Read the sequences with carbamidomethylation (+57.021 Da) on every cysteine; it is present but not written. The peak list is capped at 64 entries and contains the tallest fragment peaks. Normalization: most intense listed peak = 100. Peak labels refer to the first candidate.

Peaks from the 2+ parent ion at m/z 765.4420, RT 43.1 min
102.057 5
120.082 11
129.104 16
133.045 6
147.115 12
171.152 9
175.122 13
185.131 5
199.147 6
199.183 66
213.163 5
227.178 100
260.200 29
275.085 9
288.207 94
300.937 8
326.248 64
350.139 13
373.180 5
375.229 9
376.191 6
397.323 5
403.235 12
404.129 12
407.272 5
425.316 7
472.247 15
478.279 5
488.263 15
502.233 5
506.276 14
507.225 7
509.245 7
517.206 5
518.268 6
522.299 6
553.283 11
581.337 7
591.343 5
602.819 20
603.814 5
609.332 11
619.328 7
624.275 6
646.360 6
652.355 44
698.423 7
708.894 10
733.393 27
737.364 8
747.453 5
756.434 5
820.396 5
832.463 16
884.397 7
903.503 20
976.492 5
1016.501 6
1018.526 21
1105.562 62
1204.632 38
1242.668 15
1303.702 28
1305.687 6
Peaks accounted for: 227.178 (b2); 288.207 (y2); 199.183 (a2); 326.248 (b3); 1105.562 (y10); 652.355 (y12++); 1204.632 (y11); 1303.702 (y12); 733.393 (y6); 1018.526 (y9); 602.819 (y11++); 903.503 (y8); 832.463 (y7); 1242.668 (b12); 472.247 (int(KDDL)); 175.122 (y1); 403.235 (y3); 553.283 (y10++); 708.894 (y13++); 171.152 (int(VV-CO)); 425.316 (b4); 698.423 (b7); 199.147 (int(VV)); 646.360 (y5); 518.268 (y4); 213.163 (int(IV)); 756.434 (parent-H2O++); 397.323 (a4); 373.180 (int(VSDA))
Putative IDs:
1. IIVVSDAVSKDDLR (99%)
Chemical formula: C66H116N18O23; Monoisotopic mass: 1528.8461 Da; Error: +15.3 ppm; Matched intensity: 72%; Cleavages seen: 13 of 13; Protein's organism: Carnobacterium maltaromaticum; Precursor neutral mass: 1528.869 Da; Order not fixed by the main ion series: none

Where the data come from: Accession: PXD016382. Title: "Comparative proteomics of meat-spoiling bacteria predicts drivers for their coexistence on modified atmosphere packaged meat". The sample: material: bacterial cells; medium: meat simulation medium; time: exponential growth phase. The protease used was trypsin. The measurements used Q Exactive HF-X as the mass spectrometer and HCD for fragmentation.